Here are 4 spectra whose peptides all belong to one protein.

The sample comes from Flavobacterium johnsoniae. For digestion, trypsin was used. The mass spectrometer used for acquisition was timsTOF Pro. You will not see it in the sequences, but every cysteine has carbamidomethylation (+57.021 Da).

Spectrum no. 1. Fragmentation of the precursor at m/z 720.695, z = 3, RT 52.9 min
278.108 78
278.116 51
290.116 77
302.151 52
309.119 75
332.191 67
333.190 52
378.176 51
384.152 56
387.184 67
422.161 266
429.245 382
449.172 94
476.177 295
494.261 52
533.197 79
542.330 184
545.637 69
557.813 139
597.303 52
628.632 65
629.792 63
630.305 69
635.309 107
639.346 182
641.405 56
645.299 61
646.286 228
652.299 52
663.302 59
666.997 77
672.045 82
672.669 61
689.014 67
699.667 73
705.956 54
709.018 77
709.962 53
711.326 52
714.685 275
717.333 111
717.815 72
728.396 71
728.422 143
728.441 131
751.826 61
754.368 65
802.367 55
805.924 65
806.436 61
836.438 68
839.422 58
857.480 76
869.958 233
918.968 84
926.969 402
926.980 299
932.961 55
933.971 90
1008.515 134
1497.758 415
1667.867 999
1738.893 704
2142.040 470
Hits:
1) GSYNAGLGYYKEESVLPGQK, probability 99%
Labelled peaks: {"YN internal": 278.116, "b(3)-H2O": 290.116, "y(3)": 332.191, "b(4)": 422.161, "y(4)": 429.245, "b(5)-NH3": 476.177, "b(6)-NH3": 533.197, "y(5)": 542.330, "y(10)(2+)": 557.813, "y(11)(2+)": 639.346, "y(6)": 641.405, "b(7)-H2O": 645.299, "b(7)-NH3": 646.286, "b(12)(2+)": 652.299, "b(7)": 663.302, "y(18)(3+)": 672.669, "precursor-H2O(3+)": 714.685, "y(7)": 728.422, "b(14)-NH3(2+)": 751.826, "y(14)(2+)": 805.924, "y(8)": 857.480, "y(16)(2+)": 869.958, "y(17)(2+)": 926.980, "y(18)(2+)": 1008.515, "y(13)": 1497.758, "y(15)": 1667.867, "y(16)": 1738.893}

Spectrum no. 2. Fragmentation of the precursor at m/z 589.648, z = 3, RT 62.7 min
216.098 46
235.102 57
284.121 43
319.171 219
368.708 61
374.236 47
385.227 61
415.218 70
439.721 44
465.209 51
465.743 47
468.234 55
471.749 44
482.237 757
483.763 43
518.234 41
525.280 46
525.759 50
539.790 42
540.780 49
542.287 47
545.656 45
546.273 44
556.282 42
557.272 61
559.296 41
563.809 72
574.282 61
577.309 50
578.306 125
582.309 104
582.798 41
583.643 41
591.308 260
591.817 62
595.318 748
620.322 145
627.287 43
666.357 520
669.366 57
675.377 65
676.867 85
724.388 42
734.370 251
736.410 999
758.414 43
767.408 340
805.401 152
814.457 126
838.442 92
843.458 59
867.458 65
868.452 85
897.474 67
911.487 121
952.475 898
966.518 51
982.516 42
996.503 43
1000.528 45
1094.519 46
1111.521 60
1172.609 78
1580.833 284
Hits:
1) SVDILKDASATAIYGSR, probability 99%
Labelled peaks: {"b(3)-H2O": 284.121, "y(3)": 319.171, "b(4)": 415.218, "y(4)-NH3": 465.209, "y(4)": 482.237, "b(11)-H2O(2+)": 542.287, "y(11)(2+)": 556.282, "y(5)-H2O": 577.309, "b(12)-NH3(2+)": 578.306, "precursor-H2O(3+)": 583.643, "y(5)": 595.318, "y(12)(2+)": 620.322, "y(6)": 666.357, "y(13)(2+)": 676.867, "y(14)-H2O(2+)": 724.388, "y(7)": 767.408, "y(8)": 838.442, "b(9)-H2O": 911.487, "b(10)-H2O": 982.516, "y(10)": 996.503, "b(10)": 1000.528, "y(11)-NH3": 1094.519, "y(11)": 1111.521, "b(12)": 1172.609, "y(15)": 1580.833}

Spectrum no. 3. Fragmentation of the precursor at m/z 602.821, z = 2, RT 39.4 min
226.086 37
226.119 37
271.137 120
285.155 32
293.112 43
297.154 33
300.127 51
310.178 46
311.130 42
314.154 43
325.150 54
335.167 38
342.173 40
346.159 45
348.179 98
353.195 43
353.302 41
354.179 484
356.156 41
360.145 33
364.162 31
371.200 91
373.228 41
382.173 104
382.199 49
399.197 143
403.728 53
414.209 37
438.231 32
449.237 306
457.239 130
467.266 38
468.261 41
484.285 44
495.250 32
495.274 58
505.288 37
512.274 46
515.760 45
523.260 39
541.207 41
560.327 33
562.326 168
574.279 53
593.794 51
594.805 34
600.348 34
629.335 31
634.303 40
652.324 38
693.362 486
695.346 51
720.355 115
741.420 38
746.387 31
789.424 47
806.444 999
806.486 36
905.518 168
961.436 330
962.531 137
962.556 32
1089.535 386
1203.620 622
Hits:
1) GANGVIMITSNK, probability 99%
Labelled peaks: {"b(3)-NH3": 226.086, "b(4)": 300.127, "b(5)-NH3": 382.173, "b(5)": 399.197, "y(7)(2+)": 403.728, "y(4)": 449.237, "a(6)": 484.285, "b(6)-NH3": 495.250, "b(6)": 512.274, "y(5)": 562.326, "y(6)": 693.362, "y(7)-NH3": 789.424, "y(7)": 806.444, "y(8)": 905.518, "y(9)": 962.531}

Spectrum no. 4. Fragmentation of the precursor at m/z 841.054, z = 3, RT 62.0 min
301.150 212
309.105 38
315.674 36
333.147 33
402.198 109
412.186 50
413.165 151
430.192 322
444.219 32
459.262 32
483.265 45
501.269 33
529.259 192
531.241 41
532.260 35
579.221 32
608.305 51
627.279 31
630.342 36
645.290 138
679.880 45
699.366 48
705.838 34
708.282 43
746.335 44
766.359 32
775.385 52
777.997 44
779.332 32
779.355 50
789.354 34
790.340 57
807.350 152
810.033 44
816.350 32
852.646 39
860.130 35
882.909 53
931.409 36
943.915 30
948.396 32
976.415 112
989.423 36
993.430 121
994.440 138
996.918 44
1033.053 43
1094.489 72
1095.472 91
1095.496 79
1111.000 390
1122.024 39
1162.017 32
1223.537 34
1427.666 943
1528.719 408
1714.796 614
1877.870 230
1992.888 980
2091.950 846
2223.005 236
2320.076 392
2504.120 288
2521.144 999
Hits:
1) SNVEVDYWTPDNRDAEFPNPR, probability 99%
Labelled peaks: {"b(3)": 301.150, "y(5)(2+)": 315.674, "a(4)": 402.198, "b(4)-H2O": 412.186, "b(4)-NH3": 413.165, "b(4)": 430.192, "y(4)": 483.265, "a(5)": 501.269, "b(5)": 529.259, "y(10)(2+)": 608.305, "y(5)": 630.342, "a(7)": 779.355, "b(7)-H2O": 789.354, "b(7)-NH3": 790.340, "b(7)": 807.350, "b(8)-NH3": 976.415, "b(8)": 993.430, "b(8) isotope": 994.440, "b(9)": 1094.489, "b(9) isotope": 1095.496, "y(18)(2+)": 1111.000, "y(12)": 1427.666, "y(13)": 1528.719, "y(14)": 1714.796, "y(15)": 1877.870, "y(16)": 1992.888, "y(17)": 2091.950, "y(19)": 2320.076, "precursor": 2521.144}

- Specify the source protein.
  TonB-linked outer membrane protein, SusC/RagA family (SAMN05444388_11739, A0A1M5VFT2).

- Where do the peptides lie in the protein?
  SVDILKDASATAIYGSR (208-224), GANGVIMITSNK (225-236), GSYNAGLGYYKEESVLPGQK (316-335), SNVEVDYWTPDNRDAEFPNPR (900-920).

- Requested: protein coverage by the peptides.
  7% of the sequence (70 out of 1030 residues).